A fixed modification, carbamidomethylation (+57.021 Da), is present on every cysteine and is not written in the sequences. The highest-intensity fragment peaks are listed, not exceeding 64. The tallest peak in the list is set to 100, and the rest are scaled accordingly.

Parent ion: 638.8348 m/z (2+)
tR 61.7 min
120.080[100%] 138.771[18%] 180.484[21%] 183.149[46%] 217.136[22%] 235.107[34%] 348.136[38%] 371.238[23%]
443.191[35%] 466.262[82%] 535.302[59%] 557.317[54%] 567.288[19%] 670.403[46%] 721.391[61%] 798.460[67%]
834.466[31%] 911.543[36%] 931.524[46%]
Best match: (-17.03)-QSFPLWTSISK [probable]
PTMs: cyclisation to pyroglutamate on the N-terminus
Elemental formula: C61H89N13O17
Calculated mass: 1275.6499 Da
Mass error: +4.0 ppm
Share of listed intensity explained: 53%
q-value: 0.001
Assigned peaks: 535.302 y5; 721.391 y6; 834.466 y7; 931.524 y8; 466.262 y8^2+; 443.191 b4; 235.107 internal-SF; 120.080 imm(F)

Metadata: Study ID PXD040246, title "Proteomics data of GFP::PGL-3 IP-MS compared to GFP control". The sample was prepared from Caenorhabditis elegans. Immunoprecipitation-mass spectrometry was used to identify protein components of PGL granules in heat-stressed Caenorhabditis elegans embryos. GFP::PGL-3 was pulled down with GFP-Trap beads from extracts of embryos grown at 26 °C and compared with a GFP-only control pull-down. Conditions of this sample: material: embryos; treatment: heat stress (26 °C); extract: GFP-Trap immunoprecipitation. Digest: trypsin. Tandem mass spectra were obtained on Orbitrap Exploris 480 by means of HCD fragmentation.